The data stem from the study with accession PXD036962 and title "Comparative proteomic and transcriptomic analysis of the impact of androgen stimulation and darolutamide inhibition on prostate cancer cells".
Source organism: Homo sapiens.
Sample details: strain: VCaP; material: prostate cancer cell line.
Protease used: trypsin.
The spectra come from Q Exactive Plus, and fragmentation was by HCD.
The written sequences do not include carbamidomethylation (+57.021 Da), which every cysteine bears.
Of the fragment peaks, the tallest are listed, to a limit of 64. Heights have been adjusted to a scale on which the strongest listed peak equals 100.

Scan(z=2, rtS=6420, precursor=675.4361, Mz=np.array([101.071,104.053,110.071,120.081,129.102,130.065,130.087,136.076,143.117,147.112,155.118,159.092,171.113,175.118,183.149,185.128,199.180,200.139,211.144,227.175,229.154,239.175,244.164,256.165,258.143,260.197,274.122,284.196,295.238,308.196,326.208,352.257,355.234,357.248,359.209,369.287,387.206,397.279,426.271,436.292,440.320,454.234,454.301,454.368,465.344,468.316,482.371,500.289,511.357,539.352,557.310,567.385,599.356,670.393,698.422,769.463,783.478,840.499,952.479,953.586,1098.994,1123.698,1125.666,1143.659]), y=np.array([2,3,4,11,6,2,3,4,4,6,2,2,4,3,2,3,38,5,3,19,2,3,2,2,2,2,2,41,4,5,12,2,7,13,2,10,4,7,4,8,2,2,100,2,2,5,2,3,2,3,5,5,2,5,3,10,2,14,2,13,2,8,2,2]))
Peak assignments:
- 147.112: y1 +K
- 260.197: y2 +L
- 357.248: y3 +P
- 454.301: y4 +P
- 567.385: y5 +L
- 698.422: y6 +M
- 769.463: y7 +A
- 840.499: y8 +A
- 953.586: y9 +L
- 1123.698: y11 +GL
- 227.175: b2 +IL
- 284.196: b3 +G
- 397.279: b4 +L
- 783.478: b8
- 129.102: y1-H2O
- 130.087: y1-NH3
- 436.292: y4-H2O
- 199.180: a2
- 369.287: a4
- 143.117: internal-LG-CO
- 171.113: internal-LG
- 183.149: internal-LP-CO
- 185.128: internal-LA
- 211.144: internal-LP
- 256.165: internal-LAA
- 274.122: internal-AAM
- 308.196: internal-LPP
- 355.234: internal-GLLA
- 387.206: internal-LAAM
- 104.053: imm. M
Shortlist:
* ILGLLAAMLPPLK	0.99
Formula: C65H116N14O14S; Calculated monoisotopic mass: 1348.8516 Da; Mass error: +4.5 ppm; Backbone bonds with an ion: 11 of 12; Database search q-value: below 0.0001; Observed mass: 1348.858 Da